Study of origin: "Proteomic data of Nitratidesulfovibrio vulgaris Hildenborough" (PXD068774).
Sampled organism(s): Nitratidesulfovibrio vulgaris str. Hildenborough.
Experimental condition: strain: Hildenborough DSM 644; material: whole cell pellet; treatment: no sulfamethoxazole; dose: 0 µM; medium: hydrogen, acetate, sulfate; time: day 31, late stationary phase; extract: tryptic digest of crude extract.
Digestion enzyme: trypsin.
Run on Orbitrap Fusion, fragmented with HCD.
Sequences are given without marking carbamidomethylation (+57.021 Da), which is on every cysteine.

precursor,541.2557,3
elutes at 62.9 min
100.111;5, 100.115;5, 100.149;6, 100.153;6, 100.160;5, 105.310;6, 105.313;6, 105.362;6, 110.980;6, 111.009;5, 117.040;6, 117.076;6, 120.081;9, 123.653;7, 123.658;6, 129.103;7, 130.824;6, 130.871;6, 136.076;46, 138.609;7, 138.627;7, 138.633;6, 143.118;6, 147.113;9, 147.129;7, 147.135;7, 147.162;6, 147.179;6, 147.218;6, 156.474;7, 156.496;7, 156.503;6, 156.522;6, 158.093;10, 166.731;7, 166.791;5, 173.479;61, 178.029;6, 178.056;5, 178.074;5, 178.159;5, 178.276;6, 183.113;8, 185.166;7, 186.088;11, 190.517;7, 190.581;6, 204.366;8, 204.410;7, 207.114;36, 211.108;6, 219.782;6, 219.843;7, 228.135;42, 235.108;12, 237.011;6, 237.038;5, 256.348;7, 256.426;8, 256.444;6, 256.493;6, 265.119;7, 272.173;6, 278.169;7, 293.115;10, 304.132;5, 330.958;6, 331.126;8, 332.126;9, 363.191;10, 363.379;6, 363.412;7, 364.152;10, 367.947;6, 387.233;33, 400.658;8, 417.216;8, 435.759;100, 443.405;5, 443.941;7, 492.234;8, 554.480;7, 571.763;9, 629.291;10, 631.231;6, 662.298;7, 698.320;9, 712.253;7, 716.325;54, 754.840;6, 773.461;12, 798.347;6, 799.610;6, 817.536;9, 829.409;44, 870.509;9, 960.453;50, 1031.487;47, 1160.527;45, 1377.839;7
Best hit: INAYEAMLSHESEK
Probability: 99%
Modified residues: none; Elemental formula: C69H108N18O25S; Matched intensity: 36%; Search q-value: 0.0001; Protein match: Energy-dependent translational throttle protein EttA (ettA, Q728L7); Protein positions: 296-309; Neutral mass: 1620.745 Da; Order taken from the database: S12-E13
Peak labels:
m/z 716.33: y6
m/z 960.45: y8
m/z 1031.49: y9
m/z 136.08: immonium Y
m/z 1160.53: y10
m/z 829.41: y7
m/z 228.14: b2
m/z 364.15: internal AYE
m/z 363.19: y3
m/z 629.29: y5
m/z 571.76: y10-H2O^2
m/z 698.32: y6-H2O
m/z 147.11: y1
m/z 332.13: internal EAM
m/z 492.23: y4
m/z 662.30: y11^2
m/z 129.10: y1-H2O
m/z 211.11: b2-NH3
m/z 754.84: y13^2